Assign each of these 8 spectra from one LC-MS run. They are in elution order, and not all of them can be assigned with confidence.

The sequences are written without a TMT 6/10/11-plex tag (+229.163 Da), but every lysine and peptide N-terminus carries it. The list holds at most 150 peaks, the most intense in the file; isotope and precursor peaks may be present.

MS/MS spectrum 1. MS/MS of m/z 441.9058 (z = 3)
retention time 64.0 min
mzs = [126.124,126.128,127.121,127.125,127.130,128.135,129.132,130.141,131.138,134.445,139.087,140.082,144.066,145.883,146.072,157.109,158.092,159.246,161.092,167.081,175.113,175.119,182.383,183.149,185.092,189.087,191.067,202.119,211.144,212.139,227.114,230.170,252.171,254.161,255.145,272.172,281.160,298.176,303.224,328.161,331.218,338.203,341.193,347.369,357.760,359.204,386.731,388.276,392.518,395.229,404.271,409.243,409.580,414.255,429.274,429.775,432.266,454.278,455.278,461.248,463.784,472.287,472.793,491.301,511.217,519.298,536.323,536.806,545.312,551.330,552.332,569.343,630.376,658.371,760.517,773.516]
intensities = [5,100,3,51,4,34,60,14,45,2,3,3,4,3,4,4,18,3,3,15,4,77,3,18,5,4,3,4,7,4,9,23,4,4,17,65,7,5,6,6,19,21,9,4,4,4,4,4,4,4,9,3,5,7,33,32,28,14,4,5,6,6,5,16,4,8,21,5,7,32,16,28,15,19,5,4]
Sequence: TTSRPIS(ph)PR
Chance of being right: 0.98
Lower-ranked matches: none
Molecular formula: C50[13C]4H96N16[15N]O19P; Cleavages seen: 7 of 8; Neutral mass: 1322.696 Da
Explained peaks:
175.119 y1
272.172 y2
331.218 b1
432.266 b2
519.298 b3
338.203 b4^2
386.731 b5^2
157.109 y1-H2O
158.092 y1-NH3
254.161 y2-H2O
255.145 y2-NH3
341.193 y3-H3PO4
454.278 y4-H3PO4
551.330 y5-H3PO4
414.255 b2-H2O
658.371 b4-NH3
303.224 a1
404.271 a2
491.301 a3
409.243 prec-H3PO4^3
161.092 internal-TS-CO
183.149 internal-PI-CO
189.087 internal-TS
211.144 internal-PI
230.170 cleaved tag
126.124 tag reporter
126.128 tag reporter
127.121 tag reporter
127.125 tag reporter
127.130 tag reporter
128.135 tag reporter
129.132 tag reporter
130.141 tag reporter
131.138 tag reporter
455.278 y4-H3PO4+i
552.332 y5-H3PO4+i

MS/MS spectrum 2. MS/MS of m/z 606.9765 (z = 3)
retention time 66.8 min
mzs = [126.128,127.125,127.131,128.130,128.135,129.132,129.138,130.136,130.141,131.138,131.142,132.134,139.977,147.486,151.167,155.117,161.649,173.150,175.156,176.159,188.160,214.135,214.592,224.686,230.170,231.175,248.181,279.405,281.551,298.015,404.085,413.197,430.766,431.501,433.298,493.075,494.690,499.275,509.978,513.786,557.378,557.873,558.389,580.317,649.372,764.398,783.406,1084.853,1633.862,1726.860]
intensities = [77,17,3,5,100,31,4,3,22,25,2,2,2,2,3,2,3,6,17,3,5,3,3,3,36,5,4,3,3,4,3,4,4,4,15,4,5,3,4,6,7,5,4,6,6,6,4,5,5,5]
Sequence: T(ph)KGDDDSEGK
Chance of being right: 0.90
Lower-ranked matches: none
Molecular formula: C64[13C]12H127N15[15N]3O30P; Cleavages seen: 3 of 9; Neutral mass: 1817.908 Da
Explained peaks:
433.298 y2
649.372 y4
764.398 y5
230.170 cleaved tag
126.128 tag reporter
127.125 tag reporter
127.131 tag reporter
128.130 tag reporter
128.135 tag reporter
129.132 tag reporter
129.138 tag reporter
130.136 tag reporter
130.141 tag reporter
131.138 tag reporter
131.142 tag reporter
231.175 cleaved tag+i

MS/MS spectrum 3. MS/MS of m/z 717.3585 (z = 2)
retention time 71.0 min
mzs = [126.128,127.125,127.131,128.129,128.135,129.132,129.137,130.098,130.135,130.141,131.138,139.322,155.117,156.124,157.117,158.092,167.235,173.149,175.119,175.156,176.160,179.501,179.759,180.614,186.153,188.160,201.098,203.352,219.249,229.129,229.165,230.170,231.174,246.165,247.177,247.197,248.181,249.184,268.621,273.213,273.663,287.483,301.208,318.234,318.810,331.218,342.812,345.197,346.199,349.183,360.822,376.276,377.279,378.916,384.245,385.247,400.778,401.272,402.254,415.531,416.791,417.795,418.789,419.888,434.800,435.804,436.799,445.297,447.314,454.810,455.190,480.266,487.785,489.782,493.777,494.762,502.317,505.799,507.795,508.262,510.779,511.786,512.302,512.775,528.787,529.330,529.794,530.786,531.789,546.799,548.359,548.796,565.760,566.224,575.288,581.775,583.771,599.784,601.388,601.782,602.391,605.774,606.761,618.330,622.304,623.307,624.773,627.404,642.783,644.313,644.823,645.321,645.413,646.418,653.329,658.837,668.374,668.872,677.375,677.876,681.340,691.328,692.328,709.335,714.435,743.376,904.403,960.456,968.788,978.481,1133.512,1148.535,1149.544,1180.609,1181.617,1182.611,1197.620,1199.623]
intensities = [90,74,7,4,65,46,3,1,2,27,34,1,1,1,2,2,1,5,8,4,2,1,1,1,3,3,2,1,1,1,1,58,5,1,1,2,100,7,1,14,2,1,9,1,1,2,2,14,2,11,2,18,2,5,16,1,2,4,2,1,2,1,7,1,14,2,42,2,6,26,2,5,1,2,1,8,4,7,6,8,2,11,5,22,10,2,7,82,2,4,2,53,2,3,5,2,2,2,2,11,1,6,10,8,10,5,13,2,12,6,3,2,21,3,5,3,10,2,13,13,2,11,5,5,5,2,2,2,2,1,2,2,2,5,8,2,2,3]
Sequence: DYNS(ph)PTAK
Chance of being right: 0.90
Lower-ranked matches: none
Molecular formula: C54[13C]8H99N12[15N]2O22P; Cleavages seen: 7 of 7; Neutral mass: 1432.702 Da
Explained peaks:
376.276 y1
447.314 y2
548.359 y3
645.413 y4
345.197 b1
508.262 b2
622.304 b3
627.404 y4-H2O
714.435 y5-H3PO4
691.328 b4-H3PO4
960.456 b7-H3PO4
480.266 a2
668.374 prec-H3PO4^2
230.170 cleaved tag
126.128 tag reporter
127.125 tag reporter
127.131 tag reporter
128.129 tag reporter
128.135 tag reporter
129.132 tag reporter
129.137 tag reporter
130.135 tag reporter
130.141 tag reporter
131.138 tag reporter
231.174 cleaved tag+i
346.199 b1+i
377.279 y1+i
623.307 b3+i
646.418 y4+i
668.872 prec-H3PO4^2+i
692.328 b4-H3PO4+i

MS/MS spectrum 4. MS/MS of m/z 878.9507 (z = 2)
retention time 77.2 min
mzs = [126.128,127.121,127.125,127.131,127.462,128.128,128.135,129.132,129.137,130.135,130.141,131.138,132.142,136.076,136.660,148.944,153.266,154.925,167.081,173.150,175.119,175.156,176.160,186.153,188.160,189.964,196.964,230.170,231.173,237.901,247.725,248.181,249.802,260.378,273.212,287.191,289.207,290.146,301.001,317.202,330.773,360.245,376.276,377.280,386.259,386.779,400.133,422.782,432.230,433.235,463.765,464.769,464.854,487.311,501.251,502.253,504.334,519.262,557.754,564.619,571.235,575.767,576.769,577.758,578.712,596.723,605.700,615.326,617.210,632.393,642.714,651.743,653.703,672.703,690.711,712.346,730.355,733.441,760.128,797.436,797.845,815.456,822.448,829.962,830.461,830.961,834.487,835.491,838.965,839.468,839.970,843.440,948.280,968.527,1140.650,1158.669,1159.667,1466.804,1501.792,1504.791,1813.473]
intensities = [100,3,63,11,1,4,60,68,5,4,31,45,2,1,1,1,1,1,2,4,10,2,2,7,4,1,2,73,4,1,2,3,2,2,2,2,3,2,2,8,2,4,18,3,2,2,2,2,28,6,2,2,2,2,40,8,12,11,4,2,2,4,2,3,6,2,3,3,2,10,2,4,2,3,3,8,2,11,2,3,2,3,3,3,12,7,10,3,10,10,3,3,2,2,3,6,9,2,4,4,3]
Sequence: SDSPNLT(ph)TQQK
Chance of being right: 0.55
Lower-ranked matches: SDS(ph)PNLTTQQK [0.40]
The site of the modification is ambiguous.
Neutral mass: 1755.887 Da
Explained peaks, taking the likeliest candidate:
376.276 y1
504.334 y2
632.393 y3
733.441 y4
317.202 b1
432.230 b2
519.262 b3
730.355 b5
843.440 b6
487.311 y2-NH3
1140.650 y8-H3PO4
501.251 b3-H2O
712.346 b5-H2O
289.207 a1
829.962 prec-H3PO4^2
230.170 cleaved tag
126.128 tag reporter
127.121 tag reporter
127.125 tag reporter
127.131 tag reporter
128.128 tag reporter
128.135 tag reporter
129.132 tag reporter
129.137 tag reporter
130.135 tag reporter
130.141 tag reporter
131.138 tag reporter
132.142 tag reporter+i
231.173 cleaved tag+i
377.280 y1+i
433.235 b2+i
502.253 b3-H2O+i

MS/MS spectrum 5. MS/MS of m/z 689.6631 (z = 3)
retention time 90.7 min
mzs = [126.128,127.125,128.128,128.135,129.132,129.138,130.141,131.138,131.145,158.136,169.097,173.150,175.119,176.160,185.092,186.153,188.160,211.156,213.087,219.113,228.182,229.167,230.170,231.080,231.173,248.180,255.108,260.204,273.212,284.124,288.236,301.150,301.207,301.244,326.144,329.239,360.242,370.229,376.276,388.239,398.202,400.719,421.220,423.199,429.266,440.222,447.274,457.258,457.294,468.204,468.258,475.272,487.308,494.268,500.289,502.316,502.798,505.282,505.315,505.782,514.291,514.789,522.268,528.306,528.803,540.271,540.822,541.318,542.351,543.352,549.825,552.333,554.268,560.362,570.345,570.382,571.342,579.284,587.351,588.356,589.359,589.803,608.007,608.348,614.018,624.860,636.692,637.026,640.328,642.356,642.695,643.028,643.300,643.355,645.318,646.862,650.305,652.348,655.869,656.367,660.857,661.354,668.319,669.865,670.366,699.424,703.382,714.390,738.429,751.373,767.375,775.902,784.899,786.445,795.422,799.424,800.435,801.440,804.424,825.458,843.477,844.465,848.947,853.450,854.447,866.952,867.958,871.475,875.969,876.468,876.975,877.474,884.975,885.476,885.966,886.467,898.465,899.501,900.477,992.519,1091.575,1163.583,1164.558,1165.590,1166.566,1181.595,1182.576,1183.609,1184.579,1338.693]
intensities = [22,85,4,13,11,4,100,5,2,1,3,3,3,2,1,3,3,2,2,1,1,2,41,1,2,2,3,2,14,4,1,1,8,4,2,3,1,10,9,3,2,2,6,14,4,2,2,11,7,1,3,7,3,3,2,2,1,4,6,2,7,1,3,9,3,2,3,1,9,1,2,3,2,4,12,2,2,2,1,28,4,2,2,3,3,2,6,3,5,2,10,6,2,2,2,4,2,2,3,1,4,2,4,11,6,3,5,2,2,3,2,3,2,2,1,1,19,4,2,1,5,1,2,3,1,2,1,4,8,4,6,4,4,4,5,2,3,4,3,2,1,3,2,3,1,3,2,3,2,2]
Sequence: VQIESGVM(ox)TAETGT(ph)YR
Chance of being right: 0.60
Lower-ranked matches: VQIESGVM(ox)TAET(ph)GTYR [0.15]; VQIESGVM(ox)TAETGTY(ph)R [0.10]
The site of the modification is ambiguous.
Neutral mass: 2065.967 Da
Explained peaks, taking the likeliest candidate:
175.119 y1
329.239 b1
457.294 b2
570.382 b3
699.424 b4
843.477 b6
421.220 y3-H3PO4
579.284 y5-H3PO4
301.244 a1
230.170 cleaved tag
126.128 tag reporter
127.125 tag reporter
128.128 tag reporter
128.135 tag reporter
129.132 tag reporter
129.138 tag reporter
130.141 tag reporter
131.138 tag reporter
131.145 tag reporter
231.173 cleaved tag+i

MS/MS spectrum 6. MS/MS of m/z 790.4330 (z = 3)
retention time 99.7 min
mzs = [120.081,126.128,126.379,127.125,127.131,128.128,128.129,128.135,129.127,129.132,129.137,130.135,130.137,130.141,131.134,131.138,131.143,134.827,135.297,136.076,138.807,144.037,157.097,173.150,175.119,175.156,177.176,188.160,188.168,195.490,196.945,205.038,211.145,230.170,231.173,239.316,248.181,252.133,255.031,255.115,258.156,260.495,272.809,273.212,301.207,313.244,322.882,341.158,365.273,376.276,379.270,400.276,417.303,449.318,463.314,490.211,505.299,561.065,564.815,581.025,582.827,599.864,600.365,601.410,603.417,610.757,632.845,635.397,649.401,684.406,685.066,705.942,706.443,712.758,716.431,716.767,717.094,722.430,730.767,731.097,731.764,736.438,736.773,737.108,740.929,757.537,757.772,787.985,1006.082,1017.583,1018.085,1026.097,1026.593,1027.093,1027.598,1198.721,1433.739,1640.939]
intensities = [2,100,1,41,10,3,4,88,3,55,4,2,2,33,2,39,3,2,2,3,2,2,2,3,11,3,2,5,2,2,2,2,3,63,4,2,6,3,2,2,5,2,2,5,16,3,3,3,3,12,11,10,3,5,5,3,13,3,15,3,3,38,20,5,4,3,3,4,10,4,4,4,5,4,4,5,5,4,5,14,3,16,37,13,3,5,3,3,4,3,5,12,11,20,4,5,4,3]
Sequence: AVKPAASDVLGS(ph)GRVTM(ox)R
Chance of being right: 0.50
Lower-ranked matches: AVKPAASDVLGSGRVT(ph)M(ox)R [0.35]
The site of the modification is ambiguous.
Neutral mass: 2368.277 Da
Explained peaks, taking the likeliest candidate:
175.119 y1
301.207 b1
400.276 b2
757.537 b3
379.270 b3^2
463.314 b5^2
1198.721 b8
599.864 b8^2
649.401 b9^2
705.942 b10^2
258.156 y2-CH4SO
273.212 a1
757.772 prec-H3PO4^3
230.170 cleaved tag
126.128 tag reporter
127.125 tag reporter
127.131 tag reporter
128.128 tag reporter
128.129 tag reporter
128.135 tag reporter
129.127 tag reporter
129.132 tag reporter
129.137 tag reporter
130.135 tag reporter
130.137 tag reporter
130.141 tag reporter
131.134 tag reporter
131.138 tag reporter
131.143 tag reporter
231.173 cleaved tag+i
600.365 b8^2+i
706.443 b10^2+i

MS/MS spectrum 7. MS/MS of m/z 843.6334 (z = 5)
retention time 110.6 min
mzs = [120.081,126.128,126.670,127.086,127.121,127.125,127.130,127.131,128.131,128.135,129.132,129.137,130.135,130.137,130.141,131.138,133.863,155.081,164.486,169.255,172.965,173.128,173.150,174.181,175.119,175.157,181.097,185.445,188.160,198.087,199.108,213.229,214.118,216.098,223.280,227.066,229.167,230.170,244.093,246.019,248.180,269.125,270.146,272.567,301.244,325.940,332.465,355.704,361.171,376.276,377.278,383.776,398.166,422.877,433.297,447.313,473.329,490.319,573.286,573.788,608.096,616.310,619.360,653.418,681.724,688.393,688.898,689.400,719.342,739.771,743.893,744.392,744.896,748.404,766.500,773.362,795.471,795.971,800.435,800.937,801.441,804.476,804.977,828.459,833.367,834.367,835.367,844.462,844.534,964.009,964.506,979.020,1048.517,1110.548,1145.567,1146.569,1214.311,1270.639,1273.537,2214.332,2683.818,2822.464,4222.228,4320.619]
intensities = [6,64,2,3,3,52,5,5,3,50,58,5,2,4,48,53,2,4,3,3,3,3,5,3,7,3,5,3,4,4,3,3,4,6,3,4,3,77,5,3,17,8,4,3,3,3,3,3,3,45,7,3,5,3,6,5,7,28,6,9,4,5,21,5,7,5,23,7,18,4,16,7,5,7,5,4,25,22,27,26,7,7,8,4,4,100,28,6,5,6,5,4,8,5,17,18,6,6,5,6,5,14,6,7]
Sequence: ESSADDPPTKIPTELNSQSTVVNEAPGNEEENK
Chance of being right: 0.90
Lower-ranked matches: none
Molecular formula: C169[13C]12H292N43[15N]3O68; Cleavages seen: 11 of 32; Neutral mass: 4213.131 Da
Explained peaks:
376.276 y1
490.319 y2
619.360 y3
748.404 y4
1048.517 y7
1145.567 y8
573.286 y8^2
719.342 b5
834.367 b6
743.893 b10^2
800.435 b11^2
964.009 b14^2
1270.639 b20-NH3^2
127.086 internal-PG-CO
155.081 internal-PG
181.097 internal-PT-H2O
198.087 internal-SQ-H2O
199.108 internal-PT
214.118 internal-VN
216.098 internal-SQ
244.093 internal-NE
269.125 internal-PGN
398.166 internal-PGNE
653.418 internal-PPTK
766.500 internal-PPTKI
230.170 cleaved tag
126.128 tag reporter
127.121 tag reporter
127.125 tag reporter
127.130 tag reporter
127.131 tag reporter
128.131 tag reporter
128.135 tag reporter
129.132 tag reporter
129.137 tag reporter
130.135 tag reporter
130.137 tag reporter
130.141 tag reporter
131.138 tag reporter
377.278 y1+i
744.392 b10^2+i
744.896 b10^2+2i
800.937 b11^2+i
801.441 b11^2+2i
835.367 b6+i
964.506 b14^2+i
1146.569 y8+i

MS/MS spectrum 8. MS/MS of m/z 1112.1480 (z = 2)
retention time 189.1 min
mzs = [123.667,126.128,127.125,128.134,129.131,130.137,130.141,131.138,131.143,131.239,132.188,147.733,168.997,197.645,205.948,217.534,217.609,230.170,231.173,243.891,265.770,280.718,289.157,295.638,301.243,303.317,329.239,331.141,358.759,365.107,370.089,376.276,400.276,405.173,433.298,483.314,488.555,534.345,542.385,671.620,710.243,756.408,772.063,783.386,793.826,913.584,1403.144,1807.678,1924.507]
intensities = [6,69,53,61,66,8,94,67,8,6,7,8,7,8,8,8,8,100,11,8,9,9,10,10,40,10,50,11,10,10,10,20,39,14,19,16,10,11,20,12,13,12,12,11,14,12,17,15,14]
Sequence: VAM(ox)IGFAASLLGEALTGK
Chance of being right: 0.90
Lower-ranked matches: none
Molecular formula: C95[13C]8H173N21[15N]2O28S; Cleavages seen: 5 of 17; Neutral mass: 2222.281 Da
Explained peaks:
376.276 y1
433.298 y2
534.345 y3
329.239 b1
400.276 b2
483.314 b3-CH4SO
301.243 a1
230.170 cleaved tag
126.128 tag reporter
127.125 tag reporter
128.134 tag reporter
129.131 tag reporter
130.137 tag reporter
130.141 tag reporter
131.138 tag reporter
131.143 tag reporter
231.173 cleaved tag+i

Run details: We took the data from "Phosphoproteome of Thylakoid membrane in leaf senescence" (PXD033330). Source organism: Arabidopsis thaliana. The study asks how the thylakoid kinase STN7 affects leaf senescence in Arabidopsis. Thylakoid membrane proteomes and phosphoproteomes from wild type and stn7 mutant leaves across senescence were compared using 6-plex TMT labelling, with all conditions mixed in each run. Experimental condition: material: leaf thylakoid membrane; extract: phosphopeptides (Fe3+-NTA IMAC enrichment); fraction: 03. The peptides result from digestion with trypsin. Run on Q Exactive.